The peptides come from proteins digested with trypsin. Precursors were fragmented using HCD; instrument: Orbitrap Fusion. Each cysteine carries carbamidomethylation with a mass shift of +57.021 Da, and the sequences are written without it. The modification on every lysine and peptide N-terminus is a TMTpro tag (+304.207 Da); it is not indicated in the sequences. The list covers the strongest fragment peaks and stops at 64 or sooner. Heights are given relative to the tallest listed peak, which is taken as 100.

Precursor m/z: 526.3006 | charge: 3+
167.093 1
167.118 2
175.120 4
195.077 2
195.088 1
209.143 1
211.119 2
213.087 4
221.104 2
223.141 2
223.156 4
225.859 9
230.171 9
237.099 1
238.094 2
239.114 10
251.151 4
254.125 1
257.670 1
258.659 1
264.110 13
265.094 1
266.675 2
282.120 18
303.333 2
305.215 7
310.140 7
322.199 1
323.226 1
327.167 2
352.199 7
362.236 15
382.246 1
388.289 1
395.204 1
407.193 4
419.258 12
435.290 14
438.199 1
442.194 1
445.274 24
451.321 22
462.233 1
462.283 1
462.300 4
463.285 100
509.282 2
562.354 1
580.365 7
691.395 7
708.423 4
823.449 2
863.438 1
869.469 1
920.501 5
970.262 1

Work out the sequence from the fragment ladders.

With m/z 526.3006 and charge 3+, the precursor has a neutral mass of 1575.880 Da.

Starting from water plus a proton (19.018), the y series reads from the C-terminus:
y1 451.321: +432.303 = K(+304.21)
y2 580.365: +129.044 = E
y3 708.423: +128.058 = Q
y4 823.449: +115.026 = D
y5 920.501: +97.052 = P
Last y -> MH+ (whole peptide): 656.39 = residues not identified by this step

b-ion series, N-terminus onward, starting at 1.007 (a proton):
b1 362.236: +361.229 = G with the terminal +304.21
b2 463.285: +101.049 = T
b(n) 869.469: +406.184 = residues not identified by this step
Taking water and the last b ion from MH+ leaves 689.41 = residues not identified by this step

Between the cleavages of b 463.285 and y 920.501, by the precursor mass: 194.11 = a gap consistent with P + P

Reading, N- to C-terminus: GT<194.11>PDQEK (unresolved stretches are given as masses).

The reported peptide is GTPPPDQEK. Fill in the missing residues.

194.11: PP, 194.106 by calculation
Calculated mass 1575.875 Da; observed 1575.880 Da.

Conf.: 99%
Explained peaks: 451.321 y1, 580.365 y2, 708.423 y3, 823.449 y4, 920.501 y5, 509.282 y6(2+), 362.236 b1, 463.285 b2, 869.469 b6, 562.354 y2-H2O, 691.395 y3-NH3, 445.274 b2-H2O, 435.290 a2, 213.087 int(PD), 310.140 int(PPD), 407.193 int(PPPD), 438.199 int(PPDQ), 305.215 tag ion